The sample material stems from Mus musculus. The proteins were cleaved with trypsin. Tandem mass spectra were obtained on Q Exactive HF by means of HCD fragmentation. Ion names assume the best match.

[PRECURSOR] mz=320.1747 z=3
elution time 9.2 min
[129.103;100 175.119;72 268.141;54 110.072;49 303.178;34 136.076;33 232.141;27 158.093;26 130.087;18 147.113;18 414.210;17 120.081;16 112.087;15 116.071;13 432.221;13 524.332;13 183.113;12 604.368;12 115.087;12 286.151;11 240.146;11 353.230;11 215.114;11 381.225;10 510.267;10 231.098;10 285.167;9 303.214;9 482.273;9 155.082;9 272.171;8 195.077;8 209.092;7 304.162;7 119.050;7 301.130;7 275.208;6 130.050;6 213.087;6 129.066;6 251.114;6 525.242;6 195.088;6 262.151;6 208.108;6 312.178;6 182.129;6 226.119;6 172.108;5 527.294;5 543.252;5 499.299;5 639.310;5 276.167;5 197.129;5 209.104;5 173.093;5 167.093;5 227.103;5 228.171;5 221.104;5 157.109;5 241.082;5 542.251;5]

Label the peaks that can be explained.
[(175.119, "y1 +R"), (232.141, "y2 +G"), (303.178, "y3 +A"), (432.221, "y4 +E"), (285.167, "b2 +QR"), (527.294, "b4 +LE"), (157.109, "y1-H2O"), (158.093, "y1-NH3"), (215.114, "y2-NH3"), (286.151, "y3-NH3"), (414.210, "y4-H2O"), (543.252, "y5-H2O"), (268.141, "b2-NH3"), (381.225, "b3-NH3"), (510.267, "b4-NH3"), (639.310, "b5-NH3"), (499.299, "a4"), (112.087, "imm(R-NH3)")]

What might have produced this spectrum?
1. QRLEEAGR | 0.99

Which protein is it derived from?
ADP-ribosylhydrolase ARH1 (Adprh, P54923), residues 340 to 347.